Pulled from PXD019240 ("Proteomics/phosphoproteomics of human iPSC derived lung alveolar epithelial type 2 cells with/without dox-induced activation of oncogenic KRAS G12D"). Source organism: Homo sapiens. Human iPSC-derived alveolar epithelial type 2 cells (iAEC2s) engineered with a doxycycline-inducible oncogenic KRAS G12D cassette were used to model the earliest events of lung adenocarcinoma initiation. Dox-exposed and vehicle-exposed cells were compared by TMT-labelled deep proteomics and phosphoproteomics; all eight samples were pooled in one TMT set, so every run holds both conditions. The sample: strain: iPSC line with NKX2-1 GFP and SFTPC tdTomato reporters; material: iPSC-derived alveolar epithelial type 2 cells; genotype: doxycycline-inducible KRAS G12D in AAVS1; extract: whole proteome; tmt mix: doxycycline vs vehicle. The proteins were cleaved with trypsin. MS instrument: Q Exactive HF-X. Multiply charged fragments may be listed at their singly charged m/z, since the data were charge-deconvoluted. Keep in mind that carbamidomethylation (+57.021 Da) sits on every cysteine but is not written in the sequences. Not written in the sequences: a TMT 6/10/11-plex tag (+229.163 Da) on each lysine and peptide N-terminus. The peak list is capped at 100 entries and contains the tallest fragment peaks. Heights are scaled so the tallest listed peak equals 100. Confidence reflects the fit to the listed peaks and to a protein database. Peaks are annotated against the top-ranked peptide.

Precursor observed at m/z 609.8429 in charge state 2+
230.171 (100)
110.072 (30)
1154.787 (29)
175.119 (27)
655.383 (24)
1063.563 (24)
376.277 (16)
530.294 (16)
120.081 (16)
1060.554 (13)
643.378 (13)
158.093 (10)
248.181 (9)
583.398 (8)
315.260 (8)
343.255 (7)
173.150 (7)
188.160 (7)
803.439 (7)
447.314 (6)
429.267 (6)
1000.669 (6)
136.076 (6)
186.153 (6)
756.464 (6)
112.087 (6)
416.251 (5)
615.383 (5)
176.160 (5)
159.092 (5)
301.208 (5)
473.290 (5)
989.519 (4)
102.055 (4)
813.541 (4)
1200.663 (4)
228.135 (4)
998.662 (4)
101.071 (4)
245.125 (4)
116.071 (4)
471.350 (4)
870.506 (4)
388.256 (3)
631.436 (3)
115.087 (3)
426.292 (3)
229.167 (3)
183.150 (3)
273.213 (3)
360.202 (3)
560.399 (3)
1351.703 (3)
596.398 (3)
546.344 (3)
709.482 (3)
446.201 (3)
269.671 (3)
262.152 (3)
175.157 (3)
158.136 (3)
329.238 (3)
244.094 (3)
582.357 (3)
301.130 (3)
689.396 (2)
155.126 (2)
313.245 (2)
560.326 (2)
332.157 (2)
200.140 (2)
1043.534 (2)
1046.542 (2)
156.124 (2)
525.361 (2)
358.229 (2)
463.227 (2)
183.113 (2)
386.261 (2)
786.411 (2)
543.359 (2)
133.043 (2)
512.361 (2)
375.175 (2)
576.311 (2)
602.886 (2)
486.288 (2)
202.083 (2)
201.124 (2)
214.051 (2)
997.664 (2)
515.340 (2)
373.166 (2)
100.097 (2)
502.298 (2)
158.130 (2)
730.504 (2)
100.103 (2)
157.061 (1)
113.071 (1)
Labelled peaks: 175.119 (y1 +R) | 262.152 (y2 +S) | 463.227 (y4 +NS) | 576.311 (y5 +L) | 689.396 (y6 +L) | 803.439 (y7 +N) | 416.251 (b1 +W) | 530.294 (b2 +N) | 643.378 (b3 +L) | 756.464 (b4 +L) | 870.506 (b5 +N) | 158.093 (y1-17) | 245.125 (y2-17) | 332.157 (y3-17) | 446.201 (y4-17) | 786.411 (y7-17) | 388.256 (a1) | 502.298 (a2) | 615.383 (a3) | 112.087 (imm. R-17) | 159.092 (imm. W) | 230.171 (whole tag)
Possible identities:
- WNLLNSSR, probability 99%
Monoisotopic mass: 1217.6720 Da; Share of listed intensity explained: 37%; Bonds covered: 7 of 7; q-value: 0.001; Taxon: Homo sapiens